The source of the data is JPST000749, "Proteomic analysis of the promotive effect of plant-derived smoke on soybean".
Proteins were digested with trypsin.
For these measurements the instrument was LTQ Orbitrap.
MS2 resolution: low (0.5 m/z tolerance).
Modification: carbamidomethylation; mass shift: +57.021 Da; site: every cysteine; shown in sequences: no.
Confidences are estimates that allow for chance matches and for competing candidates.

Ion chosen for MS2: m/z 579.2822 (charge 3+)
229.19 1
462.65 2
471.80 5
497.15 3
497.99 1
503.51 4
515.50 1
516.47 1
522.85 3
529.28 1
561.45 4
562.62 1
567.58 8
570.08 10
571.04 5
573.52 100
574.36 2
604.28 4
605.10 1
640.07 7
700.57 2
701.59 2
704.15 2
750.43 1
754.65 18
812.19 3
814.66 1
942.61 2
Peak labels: 503.51 is y_13^3, 522.85 is y_9^2, 573.52 is precursor-H2O^3, 604.28 is y_10^2, 640.07 is y_11^2, 754.65 is y_13^2, 812.19 is y_14^2
Putative peptide: LDTQAYGDHTCIITK (confidence 0.90)
Chemical formula: C74H118N20O26S
Explained intensity: 71%
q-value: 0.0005
Order not shown by the fragments: T3-Q4, G7-K15